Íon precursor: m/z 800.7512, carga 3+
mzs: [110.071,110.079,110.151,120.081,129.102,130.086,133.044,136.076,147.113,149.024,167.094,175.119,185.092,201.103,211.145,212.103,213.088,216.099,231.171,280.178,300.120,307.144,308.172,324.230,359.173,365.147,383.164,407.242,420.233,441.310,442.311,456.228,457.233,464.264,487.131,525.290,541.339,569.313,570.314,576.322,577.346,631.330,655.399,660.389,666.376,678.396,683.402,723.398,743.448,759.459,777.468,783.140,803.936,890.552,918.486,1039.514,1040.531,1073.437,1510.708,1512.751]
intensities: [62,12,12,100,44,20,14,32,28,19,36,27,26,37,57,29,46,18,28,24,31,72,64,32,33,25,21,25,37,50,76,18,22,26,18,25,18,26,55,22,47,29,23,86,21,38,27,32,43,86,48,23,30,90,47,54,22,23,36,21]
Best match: [Carbamidomethyl]-HLVGLTVIPDSTAGC[Carbamidomethyl]VFGVIC[Carbamidomethyl]K
Probability: 0.55
Other possibilities: H[Carbamidomethyl]LVGLTVIPDSTAGC[Carbamidomethyl]VFGVIC[Carbamidomethyl]K (0.15)
The peaks do not settle the modification site.
Observed mass: 2399.232 Da
Fragment annotation (best match): 147.113 y1 +K, 307.144 y2 +C[Carbamidomethyl], 420.233 y3 +I, 576.322 y5 +GV, 723.398 y6 +F, 1039.514 y9 +GC[Carbamidomethyl]V, 1510.708 y14, 308.172 b2 +[Carbamidomethyl]-HL, 407.242 b3 +V, 464.264 b4 +G, 577.346 b5 +L, 678.396 b6 +T, 777.468 b7 +V, 890.552 b8 +I, 129.102 y1-18, 130.086 y1-17, 660.389 b6-18, 759.459 b7-18, 167.094 a1, 280.178 a2, 185.092 int. PD-28, 211.145 int. IP, 213.088 int. PD, 300.120 int. PDS, 110.071 imm(H), 120.081 imm(F), 133.044 imm(C(cam))

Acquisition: The analysed material came from Homo sapiens. The study maps post-translational modification sites of the transcriptional repressor BCL6 and identifies its interacting proteins. BCL6 immunocomplexes were separated by gel, and the BCL6 band was excised and analysed by mass spectrometry. Conditions of this sample: material: BCL6 immunocomplex gel band; extract: BCL6 immunoprecipitation, in-gel trypsin digest; treatment: bait: BCL6. The proteins underwent trypsin digestion. Tandem mass spectra were obtained on Orbitrap Fusion Lumos by means of HCD fragmentation.